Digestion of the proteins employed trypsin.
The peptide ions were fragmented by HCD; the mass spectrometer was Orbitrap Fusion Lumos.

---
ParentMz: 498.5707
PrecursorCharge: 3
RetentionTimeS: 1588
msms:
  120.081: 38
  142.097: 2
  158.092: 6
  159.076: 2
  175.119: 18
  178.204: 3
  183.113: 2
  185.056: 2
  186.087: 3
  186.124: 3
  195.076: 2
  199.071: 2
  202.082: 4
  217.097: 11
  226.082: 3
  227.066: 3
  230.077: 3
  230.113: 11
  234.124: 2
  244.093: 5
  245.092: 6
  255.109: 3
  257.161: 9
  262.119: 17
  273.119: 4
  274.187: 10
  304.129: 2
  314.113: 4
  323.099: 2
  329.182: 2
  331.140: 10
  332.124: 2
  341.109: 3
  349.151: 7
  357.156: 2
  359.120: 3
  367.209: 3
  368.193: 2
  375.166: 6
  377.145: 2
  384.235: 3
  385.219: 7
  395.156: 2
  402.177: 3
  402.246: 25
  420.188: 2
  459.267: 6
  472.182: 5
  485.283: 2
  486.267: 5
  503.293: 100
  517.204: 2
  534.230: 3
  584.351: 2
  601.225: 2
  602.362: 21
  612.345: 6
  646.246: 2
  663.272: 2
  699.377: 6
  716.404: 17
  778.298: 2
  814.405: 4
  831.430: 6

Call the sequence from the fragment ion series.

Converting the precursor at m/z 498.5707 (3+) to neutral mass gives 1492.690 Da.

y ions read from the C-terminal end; the starting point is water plus a proton (19.018):
y1 175.119: +156.101 = R
y2 274.187: +99.068 = V
y3 402.246: +128.059 = Q
y4 503.293: +101.047 = T
y5 602.362: +99.069 = V
y6 716.404: +114.042 = N
y7 831.430: +115.026 = D
The last y ion falls 662.27 short of MH+, which corresponds to a gap, left open

b ions: N-terminus first, starting mass one proton (1.007):
b2 262.119: +261.112 = a gap (could be F + N, in either order)
b3 349.151: +87.032 = S
b4 420.188: +71.037 = A
b5 534.230: +114.042 = N
b6 663.272: +129.042 = E
b7 778.298: +115.026 = D

Partial sequence: [261.112]SANEDNVTQVR.

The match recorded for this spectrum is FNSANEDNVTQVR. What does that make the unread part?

FN weighs 261.111, for the gap of 261.112.
Whole peptide: calculated 1492.691 Da, measured 1492.690.

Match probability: 99%
Matched peaks:
120.08  imm. F
158.09  y1-NH3
159.08  internal-SA
175.12  y1
186.09  internal-AN
202.08  internal-NS
226.08  internal-NE-H2O
230.08  internal-DN
230.11  internal-TQ
234.12  a2
244.09  internal-NE
245.09  b2-NH3
255.11  internal-NSA-H2O
257.16  y2-NH3
262.12  b2
273.12  internal-NSA
274.19  y2
329.18  internal-VTQ
331.14  b3-H2O
332.12  b3-NH3
341.11  internal-NED-H2O
349.15  b3
359.12  internal-NED
384.24  y3-H2O
385.22  y3-NH3
402.18  b4-H2O
402.25  y3
420.19  b4
485.28  y4-H2O
486.27  y4-NH3
503.29  y4
517.20  b5-NH3
534.23  b5
584.35  y5-H2O
602.36  y5
646.25  b6-NH3
663.27  b6
699.38  y6-NH3
716.40  y6
778.30  b7
814.41  y7-NH3
831.43  y7